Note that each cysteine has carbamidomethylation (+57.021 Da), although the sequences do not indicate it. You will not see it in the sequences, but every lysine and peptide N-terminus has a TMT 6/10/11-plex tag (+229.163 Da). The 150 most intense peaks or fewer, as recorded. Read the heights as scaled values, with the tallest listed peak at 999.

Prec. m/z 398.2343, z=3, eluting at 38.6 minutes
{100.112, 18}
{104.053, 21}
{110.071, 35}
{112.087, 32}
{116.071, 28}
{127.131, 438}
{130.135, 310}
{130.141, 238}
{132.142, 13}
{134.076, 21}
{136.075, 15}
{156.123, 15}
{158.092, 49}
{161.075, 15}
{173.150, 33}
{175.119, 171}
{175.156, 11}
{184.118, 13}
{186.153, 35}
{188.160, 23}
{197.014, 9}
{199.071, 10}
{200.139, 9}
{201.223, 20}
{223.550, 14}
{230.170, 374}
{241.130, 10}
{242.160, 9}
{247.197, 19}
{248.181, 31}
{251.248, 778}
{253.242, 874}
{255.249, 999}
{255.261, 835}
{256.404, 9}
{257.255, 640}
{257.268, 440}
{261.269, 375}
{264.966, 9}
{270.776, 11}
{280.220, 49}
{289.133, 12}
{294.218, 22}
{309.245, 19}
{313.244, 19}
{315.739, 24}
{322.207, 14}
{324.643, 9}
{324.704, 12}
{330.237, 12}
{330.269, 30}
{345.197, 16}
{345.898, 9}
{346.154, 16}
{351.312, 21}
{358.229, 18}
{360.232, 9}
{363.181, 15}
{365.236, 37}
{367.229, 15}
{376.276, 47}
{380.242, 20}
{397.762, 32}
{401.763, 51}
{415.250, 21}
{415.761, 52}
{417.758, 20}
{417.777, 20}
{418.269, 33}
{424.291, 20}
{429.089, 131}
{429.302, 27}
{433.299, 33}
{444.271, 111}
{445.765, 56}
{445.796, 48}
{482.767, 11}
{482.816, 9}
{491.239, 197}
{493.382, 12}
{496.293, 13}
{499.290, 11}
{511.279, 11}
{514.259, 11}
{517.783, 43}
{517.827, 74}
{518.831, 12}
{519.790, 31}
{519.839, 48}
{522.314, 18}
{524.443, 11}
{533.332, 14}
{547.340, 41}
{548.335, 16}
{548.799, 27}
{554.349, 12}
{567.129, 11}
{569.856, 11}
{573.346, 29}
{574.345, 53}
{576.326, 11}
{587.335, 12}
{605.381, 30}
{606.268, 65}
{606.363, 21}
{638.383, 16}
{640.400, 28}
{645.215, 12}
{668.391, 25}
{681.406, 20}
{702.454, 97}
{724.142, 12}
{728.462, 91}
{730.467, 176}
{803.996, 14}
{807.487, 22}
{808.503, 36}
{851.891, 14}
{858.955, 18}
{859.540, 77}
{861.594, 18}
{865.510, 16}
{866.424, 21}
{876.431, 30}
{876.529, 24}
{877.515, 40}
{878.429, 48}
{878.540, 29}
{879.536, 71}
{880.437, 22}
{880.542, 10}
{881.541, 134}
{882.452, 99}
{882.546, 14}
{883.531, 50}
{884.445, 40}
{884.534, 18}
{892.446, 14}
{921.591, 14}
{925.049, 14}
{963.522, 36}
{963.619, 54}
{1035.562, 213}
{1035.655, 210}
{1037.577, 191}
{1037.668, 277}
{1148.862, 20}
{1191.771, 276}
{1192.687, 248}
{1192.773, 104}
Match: KDGAGMR 90%
Modified residues: only the fixed ones | Chemical formula: C44[13C]8H91N13[15N]2O14S | Calculated mass: 1191.6800 Da | Precursor error: +0.9 ppm | Intensity explained: 21% | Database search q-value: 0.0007 | Protein match: SERPINE1 mRNA binding protein 1a (A0A3Q2FRG1) | Taxon: Cyprinodon variegatus | Neutral mass: 1191.681 Da | Order taken from the database: none
Assignments: 104.053 = imm(M); 112.087 = imm(R-NH3); 127.131 = reporter; 130.135 = reporter; 130.141 = reporter; 158.092 = y1-NH3; 175.119 = y1; 230.170 = intact tag; 289.133 = y2-NH3; 294.218 = b1++; 346.154 = y3-NH3; 363.181 = y3; 380.242 = b3++; 415.761 = b4++; 444.271 = b5++; 491.239 = y5; 606.268 = y6; 702.454 = b2; 1192.687 = precursor

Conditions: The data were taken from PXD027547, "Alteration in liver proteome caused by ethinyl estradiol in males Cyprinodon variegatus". organism=Cyprinodon variegatus. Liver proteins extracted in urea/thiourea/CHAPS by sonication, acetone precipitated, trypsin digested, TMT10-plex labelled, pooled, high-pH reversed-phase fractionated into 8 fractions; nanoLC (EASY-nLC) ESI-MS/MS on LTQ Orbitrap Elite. The sample: run type: fraction series; material: liver; sex: male; TMT mix: 5 ethinyl estradiol 100 ng/L pools and 5 solvent control (DMSO) pools; time: 7 days exposure. Proteolysis was carried out with trypsin. The mass spectrometer used for acquisition was LTQ Orbitrap Elite.